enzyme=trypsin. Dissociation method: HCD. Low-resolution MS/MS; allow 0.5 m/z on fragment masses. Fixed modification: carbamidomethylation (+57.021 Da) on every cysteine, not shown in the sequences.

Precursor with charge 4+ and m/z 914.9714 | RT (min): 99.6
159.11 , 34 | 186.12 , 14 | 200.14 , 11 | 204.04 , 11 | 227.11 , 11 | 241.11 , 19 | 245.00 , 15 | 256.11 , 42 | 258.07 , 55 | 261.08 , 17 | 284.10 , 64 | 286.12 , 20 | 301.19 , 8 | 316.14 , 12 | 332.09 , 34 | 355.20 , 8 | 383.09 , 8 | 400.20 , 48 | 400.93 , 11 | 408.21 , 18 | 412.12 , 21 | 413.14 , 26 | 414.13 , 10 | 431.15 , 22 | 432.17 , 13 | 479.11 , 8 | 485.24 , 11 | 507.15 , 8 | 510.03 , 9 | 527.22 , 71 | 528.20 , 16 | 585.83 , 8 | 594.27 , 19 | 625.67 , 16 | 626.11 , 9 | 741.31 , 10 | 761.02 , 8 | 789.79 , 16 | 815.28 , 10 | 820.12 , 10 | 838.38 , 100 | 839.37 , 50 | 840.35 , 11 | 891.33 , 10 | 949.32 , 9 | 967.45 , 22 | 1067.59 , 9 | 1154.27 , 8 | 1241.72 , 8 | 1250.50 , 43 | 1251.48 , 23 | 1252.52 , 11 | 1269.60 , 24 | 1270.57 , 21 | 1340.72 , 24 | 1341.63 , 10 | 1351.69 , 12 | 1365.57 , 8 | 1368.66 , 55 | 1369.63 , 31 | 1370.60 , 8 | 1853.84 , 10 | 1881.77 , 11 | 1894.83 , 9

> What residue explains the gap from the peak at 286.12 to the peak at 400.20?
The distance between the peaks is 114.08, which fits the residue mass of asparagine (N), 114.04.

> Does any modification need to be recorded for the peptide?
No, none.

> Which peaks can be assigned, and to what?
ion	m/z
y8	838.38
a2	258.07
y8+i	839.37
b3	400.20
y11	1250.50
y4	332.09
imm W	159.11
y5-H2O	413.14
y11+i	1251.48
y5	431.15
y9	967.45
b2	286.12
y6	594.27
y3	261.08
y11^2	625.67
y2-H2O	186.12
b11	1351.69
a4 or b8^2	485.24
y2	204.04
y7	741.31
b15^2	891.33
y9-H2O	949.32
y12	1365.57
b3-NH3	383.09

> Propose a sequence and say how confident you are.
WVNLPEETLLRPAYVVPWQDPWEPFYVAGGK
Match probability: 0.99

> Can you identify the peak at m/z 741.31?
Ion y7 is the peak at m/z 741.31: the last 7 residues (FYVAGGK), charge 1+.

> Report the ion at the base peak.
That peak, m/z 838.38, is y8: the last 8 residues (PFYVAGGK), charge 1+.